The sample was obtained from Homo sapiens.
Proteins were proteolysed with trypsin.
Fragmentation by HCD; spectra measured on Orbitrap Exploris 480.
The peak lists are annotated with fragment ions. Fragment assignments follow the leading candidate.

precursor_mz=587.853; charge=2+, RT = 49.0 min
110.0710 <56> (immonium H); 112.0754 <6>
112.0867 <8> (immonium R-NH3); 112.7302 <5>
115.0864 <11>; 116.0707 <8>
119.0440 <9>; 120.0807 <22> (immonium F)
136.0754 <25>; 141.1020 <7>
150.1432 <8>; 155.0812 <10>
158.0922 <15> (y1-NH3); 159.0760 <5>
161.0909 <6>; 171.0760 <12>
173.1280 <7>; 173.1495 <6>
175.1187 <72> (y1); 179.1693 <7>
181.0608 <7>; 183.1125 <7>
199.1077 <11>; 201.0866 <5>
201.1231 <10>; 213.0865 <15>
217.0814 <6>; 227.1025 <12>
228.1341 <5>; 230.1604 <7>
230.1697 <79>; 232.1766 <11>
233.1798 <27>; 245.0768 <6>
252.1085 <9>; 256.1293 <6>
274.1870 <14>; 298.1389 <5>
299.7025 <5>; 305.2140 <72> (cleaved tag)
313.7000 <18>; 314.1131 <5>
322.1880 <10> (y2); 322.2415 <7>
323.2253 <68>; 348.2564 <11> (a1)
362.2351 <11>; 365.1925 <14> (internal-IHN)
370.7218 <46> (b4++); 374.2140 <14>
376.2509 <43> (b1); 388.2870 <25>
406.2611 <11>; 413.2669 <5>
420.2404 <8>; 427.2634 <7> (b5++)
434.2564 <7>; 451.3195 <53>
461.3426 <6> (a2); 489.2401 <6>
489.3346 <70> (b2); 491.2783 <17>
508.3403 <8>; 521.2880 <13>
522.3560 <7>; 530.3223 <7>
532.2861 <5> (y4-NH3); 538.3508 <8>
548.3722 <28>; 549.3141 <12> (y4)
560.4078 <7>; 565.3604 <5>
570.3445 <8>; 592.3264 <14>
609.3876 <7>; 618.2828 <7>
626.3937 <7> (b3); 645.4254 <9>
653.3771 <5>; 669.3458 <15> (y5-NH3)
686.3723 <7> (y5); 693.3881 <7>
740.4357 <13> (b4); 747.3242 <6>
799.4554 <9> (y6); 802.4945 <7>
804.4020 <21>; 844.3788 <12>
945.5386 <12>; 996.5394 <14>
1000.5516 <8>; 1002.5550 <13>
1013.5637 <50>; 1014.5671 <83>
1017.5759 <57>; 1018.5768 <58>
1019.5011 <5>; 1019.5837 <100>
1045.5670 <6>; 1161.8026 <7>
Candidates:
1. [TMTpro]-AIHNIFR (very strong)
PTMs: a TMTpro tag on the N-terminus
Formula: C48[13C]7H88N14[15N]2O12
Cleavages seen: 6 of 6
Measured neutral mass: 1173.691 Da